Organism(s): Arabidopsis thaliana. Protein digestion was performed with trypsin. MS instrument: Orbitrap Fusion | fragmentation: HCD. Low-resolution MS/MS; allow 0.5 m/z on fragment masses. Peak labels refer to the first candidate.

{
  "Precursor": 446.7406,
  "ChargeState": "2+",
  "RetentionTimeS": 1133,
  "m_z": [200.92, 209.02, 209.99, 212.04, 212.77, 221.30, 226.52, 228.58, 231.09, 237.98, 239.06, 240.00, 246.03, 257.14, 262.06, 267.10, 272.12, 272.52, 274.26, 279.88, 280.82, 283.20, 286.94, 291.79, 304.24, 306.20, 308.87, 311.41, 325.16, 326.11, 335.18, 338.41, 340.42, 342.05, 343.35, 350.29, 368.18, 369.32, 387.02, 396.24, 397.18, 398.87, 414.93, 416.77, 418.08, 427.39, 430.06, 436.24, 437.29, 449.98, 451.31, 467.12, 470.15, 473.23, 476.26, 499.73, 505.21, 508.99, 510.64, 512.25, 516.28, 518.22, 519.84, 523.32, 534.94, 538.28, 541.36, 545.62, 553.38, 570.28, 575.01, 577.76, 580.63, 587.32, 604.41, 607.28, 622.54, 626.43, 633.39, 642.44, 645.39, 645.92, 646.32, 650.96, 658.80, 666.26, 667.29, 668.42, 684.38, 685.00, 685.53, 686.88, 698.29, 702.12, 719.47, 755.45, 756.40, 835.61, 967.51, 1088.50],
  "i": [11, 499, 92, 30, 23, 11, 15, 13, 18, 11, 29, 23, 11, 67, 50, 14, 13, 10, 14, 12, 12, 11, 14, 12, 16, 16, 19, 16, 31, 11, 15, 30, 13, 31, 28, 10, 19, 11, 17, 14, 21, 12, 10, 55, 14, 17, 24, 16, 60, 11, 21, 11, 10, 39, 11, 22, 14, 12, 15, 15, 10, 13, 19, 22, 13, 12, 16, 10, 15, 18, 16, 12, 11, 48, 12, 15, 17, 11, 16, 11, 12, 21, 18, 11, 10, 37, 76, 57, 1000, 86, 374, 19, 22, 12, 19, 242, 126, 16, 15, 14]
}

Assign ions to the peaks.
473.23,y4
684.38,y6
755.45,y7
209.02,b2
667.29,y6-NH3
756.40,y7 isotope

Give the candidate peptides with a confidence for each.
  HAPNLANR | almost certain

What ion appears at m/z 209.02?
The m/z 209.02 peak is b2, meaning the first 2 residues (HA), charge 1+.

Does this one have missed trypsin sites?
The peptide contains none.